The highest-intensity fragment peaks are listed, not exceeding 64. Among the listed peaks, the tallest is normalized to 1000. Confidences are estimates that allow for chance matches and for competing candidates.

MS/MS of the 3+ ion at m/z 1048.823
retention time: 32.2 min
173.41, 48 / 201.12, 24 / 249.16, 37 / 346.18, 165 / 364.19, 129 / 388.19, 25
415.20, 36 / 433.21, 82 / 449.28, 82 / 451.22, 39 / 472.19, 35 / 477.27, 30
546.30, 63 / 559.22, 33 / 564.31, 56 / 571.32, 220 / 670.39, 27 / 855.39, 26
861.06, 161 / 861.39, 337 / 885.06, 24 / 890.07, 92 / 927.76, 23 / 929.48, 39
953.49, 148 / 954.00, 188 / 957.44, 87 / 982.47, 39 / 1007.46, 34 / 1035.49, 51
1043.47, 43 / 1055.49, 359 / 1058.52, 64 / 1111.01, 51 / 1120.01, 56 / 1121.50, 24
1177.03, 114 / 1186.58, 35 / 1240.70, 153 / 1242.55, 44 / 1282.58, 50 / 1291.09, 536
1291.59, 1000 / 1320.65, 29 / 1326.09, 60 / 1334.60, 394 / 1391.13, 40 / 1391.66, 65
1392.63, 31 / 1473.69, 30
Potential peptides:
1) LSYISPMNEPVGSQASC[Carbamidomethyl]HQEGMAVPIGER [secure, 99%]
Mods: carbamidomethylation on C17
Chemical formula: C132H210N38O45S3
Calculated monoisotopic mass: 3143.4474 Da
Neutral mass: 3143.447 Da
Stretches of unproven order: L1-S2, P10-V11, G12-H18, G21-A23, P25-I26, G27-R29
Ions assigned:
571.32	y5
670.39	y6
929.48	y9
1058.52	y10
1186.58	y11
957.44	y18 2+
1055.49	y20 2+
1120.01	y21 2+
1177.03	y22 2+
1242.55	y23 2+
1291.09	y24 2+
1334.60	y25 2+
1391.13	y26 2+
927.76	y26 3+
201.12	b2
364.19	b3
477.27	b4
564.31	b5
1035.49	b9
1392.63	b26 2+
1111.01	y21-H2O 2+
1282.58	y24-NH3 2+
1326.09	y25-NH3 2+
346.18	b3-H2O
546.30	b5-H2O
449.28	a4
451.22	internal SYIS
1291.59	y24 2+ isotope

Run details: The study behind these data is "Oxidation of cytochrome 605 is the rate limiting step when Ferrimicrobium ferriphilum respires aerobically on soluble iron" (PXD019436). The biological source of the sample is Ferrimicrobium acidiphilum DSM 19497. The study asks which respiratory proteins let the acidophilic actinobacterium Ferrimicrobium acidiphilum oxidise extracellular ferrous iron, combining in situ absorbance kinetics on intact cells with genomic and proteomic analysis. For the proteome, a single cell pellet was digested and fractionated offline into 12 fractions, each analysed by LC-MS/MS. The proteins had been digested by trypsin. Instrument and fragmentation method: Orbitrap Fusion, HCD.